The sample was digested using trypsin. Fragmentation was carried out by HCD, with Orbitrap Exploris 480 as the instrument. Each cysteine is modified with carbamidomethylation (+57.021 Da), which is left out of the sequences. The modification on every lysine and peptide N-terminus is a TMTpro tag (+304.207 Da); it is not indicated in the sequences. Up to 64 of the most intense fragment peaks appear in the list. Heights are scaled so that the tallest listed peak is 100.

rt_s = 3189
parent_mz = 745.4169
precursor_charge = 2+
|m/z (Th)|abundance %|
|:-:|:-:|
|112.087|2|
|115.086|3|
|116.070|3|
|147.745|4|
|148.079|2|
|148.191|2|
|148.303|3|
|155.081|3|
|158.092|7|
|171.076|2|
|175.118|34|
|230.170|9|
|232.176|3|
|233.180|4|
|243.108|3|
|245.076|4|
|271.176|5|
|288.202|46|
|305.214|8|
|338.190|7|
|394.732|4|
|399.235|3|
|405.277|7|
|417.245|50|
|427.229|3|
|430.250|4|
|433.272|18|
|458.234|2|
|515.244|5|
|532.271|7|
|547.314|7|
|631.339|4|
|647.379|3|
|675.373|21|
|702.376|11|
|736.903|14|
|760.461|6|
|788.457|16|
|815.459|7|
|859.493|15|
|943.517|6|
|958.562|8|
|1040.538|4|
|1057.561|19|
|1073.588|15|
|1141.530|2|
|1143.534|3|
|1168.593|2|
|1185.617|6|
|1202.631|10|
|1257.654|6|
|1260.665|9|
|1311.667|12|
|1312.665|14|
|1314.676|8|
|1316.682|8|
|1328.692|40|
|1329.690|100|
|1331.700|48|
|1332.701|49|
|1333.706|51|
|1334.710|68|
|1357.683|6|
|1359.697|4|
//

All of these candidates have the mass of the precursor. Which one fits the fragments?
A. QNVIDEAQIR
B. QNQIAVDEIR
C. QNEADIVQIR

Final answer: B, QNQIAVDEIR.

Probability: 99%
Annotated peaks: 112.087 is immonium R-NH3 | 158.092 is y(1)-NH3 | 175.118 is y(1) | 243.108 is int. NQ | 245.076 is int. DE | 271.176 is y(2)-NH3 | 288.202 is y(2) | 305.214 is intact tag | 399.235 is y(3)-H2O | 405.277 is a(1) | 417.245 is y(3) | 427.229 is int. NQIA | 433.272 is b(1) | 515.244 is y(4)-NH3 | 532.271 is y(4) | 547.314 is b(2) | 631.339 is y(5) | 647.379 is a(3) | 675.373 is b(3) | 702.376 is y(6) | 736.903 is prec-NH3 2+ | 760.461 is a(4) | 788.457 is b(4) | 815.459 is y(7) | 859.493 is b(5) | 943.517 is y(8) | 958.562 is b(6) | 1040.538 is y(9)-NH3 | 1057.561 is y(9) | 1073.588 is b(7) | 1202.631 is b(8)